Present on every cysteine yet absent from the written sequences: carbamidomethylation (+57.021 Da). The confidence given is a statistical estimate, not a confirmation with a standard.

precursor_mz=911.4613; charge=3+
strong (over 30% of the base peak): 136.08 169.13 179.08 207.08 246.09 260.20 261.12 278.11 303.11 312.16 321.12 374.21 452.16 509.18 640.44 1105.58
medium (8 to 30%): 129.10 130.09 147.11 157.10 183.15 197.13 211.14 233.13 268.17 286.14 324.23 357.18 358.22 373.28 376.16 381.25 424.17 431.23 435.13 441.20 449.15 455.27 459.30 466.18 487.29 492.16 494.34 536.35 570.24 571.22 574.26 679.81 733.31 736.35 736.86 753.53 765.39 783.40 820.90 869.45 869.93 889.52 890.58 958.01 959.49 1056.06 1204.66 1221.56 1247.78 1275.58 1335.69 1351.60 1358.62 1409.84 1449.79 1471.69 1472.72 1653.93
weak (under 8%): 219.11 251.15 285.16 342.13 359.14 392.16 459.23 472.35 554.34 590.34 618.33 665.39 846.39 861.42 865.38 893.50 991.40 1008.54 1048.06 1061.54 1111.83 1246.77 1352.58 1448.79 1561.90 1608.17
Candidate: (+43.01)-YNMGLPVDFDQYNELHLPAVILK [99%]
Modifications: carbamylation on the N-terminus
Chemical formula: C126H190N30O36S
Calculated mass: 2731.3680 Da
Error: -2.2 ppm
Protein: Rho GTPase-activating protein 1 (ARHGAP1, Q07960)
Location: 297-319
Protein's organism: Homo sapiens
Measured neutral mass: 2731.362 Da
Fragment ions: [(129.10, "y(1)-H2O"), (130.09, "y(1)-NH3"), (136.08, "immonium Y"), (147.11, "y(1)"), (179.08, "a(1)"), (207.08, "b(1)"), (260.20, "y(2)"), (268.17, "GLP internal"), (303.11, "b(2)-H2O"), (312.16, "PVD internal"), (321.12, "b(2)"), (357.18, "NEL internal"), (373.28, "y(3)"), (381.25, "LPAV internal"), (424.17, "a(3)"), (435.13, "b(3)-NH3"), (452.16, "b(3)"), (459.23, "PVDF internal"), (472.35, "y(4)"), (492.16, "b(4)-NH3"), (494.34, "PAVIL internal"), (509.18, "b(4)"), (574.26, "PVDFD internal"), (640.44, "y(6)"), (753.53, "y(7)"), (890.58, "y(8)"), (958.01, "y(16)++"), (1056.06, "y(18)++"), (1246.77, "y(11)"), (1247.78, "y(11) isotope")]
Looks chimeric with: YPLIMVPDEVEYLLK, 2+, precursor 911.49. Ions: b(2) 261.12, b(3) 374.21, b(4) 487.29, y(4) 536.35, b(5) 618.33, y(7) 893.50, y(9) 1105.58, y(11) 1335.69

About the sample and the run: The analysed material came from Homo sapiens. Conditions of this sample: clinical group: histologically normal; time: adult; material: monocytes; extract: basic reversed-phase peptide fractionation; method: basic reversed-phase fractionation, LTQ Orbitrap Elite; fraction: 02. enzyme=trypsin. The data were collected using HCD fragmentation.